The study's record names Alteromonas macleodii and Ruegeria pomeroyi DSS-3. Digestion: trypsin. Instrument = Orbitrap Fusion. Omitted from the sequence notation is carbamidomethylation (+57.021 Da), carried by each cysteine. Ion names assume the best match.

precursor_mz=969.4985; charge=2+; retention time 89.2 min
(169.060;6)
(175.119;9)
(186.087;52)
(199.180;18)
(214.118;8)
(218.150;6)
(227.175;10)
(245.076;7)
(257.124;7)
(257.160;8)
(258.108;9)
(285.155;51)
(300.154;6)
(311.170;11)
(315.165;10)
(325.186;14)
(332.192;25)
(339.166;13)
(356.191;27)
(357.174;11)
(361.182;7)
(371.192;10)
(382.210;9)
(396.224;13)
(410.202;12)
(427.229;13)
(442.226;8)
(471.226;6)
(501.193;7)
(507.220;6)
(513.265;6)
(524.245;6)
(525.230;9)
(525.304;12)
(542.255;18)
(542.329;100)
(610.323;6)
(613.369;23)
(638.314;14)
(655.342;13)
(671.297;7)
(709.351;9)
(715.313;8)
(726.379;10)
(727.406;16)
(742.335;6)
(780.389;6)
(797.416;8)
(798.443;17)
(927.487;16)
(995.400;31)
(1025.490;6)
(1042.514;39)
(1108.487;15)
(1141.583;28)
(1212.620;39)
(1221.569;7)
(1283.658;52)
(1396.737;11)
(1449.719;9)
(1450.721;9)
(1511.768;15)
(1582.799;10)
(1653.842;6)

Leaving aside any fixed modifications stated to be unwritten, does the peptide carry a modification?
No modification to report.

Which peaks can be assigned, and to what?
* 218.150 = y2
* 332.192 = y3
* 542.329 = y5
* 613.369 = y6
* 727.406 = y7
* 798.443 = y8
* 927.487 = y9
* 1042.514 = y10
* 1141.583 = y11
* 1212.620 = y12
* 1283.658 = y13
* 1396.737 = y14
* 1511.768 = y15
* 1582.799 = y16
* 1653.842 = y17
* 186.087 = b2
* 285.155 = b3
* 356.191 = b4
* 427.229 = b5
* 542.255 = b6
* 655.342 = b7
* 726.379 = b8
* 797.416 = b9
* 315.165 = y3-NH3
* 525.304 = y5-NH3
* 1025.490 = y10-NH3
* 169.060 = b2-NH3
* 339.166 = b4-NH3
* 410.202 = b5-NH3
* 524.245 = b6-H2O
* 525.230 = b6-NH3
* 638.314 = b7-NH3
* 709.351 = b8-NH3
* 780.389 = b9-NH3
* 257.160 = a3
* 214.118 = int NV
* 245.076 = int DE
* 257.124 = int ANA
* 258.108 = int AAD
* 300.154 = int ADI
* 325.186 = int PIN
* 357.174 = int VAAD
* 371.192 = int AADI
* 396.224 = int NAPI

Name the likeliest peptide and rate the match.
ANVAADIAAVDEANAPINAK, 0.98
Apparently also in the isolation window: IIEDEDLLGNCTAMGER/2 at m/z 968.44, with y1 175.119, b2 227.175, y3 361.182, b6 715.313, y9 995.400, y10 1108.487, y11 1221.569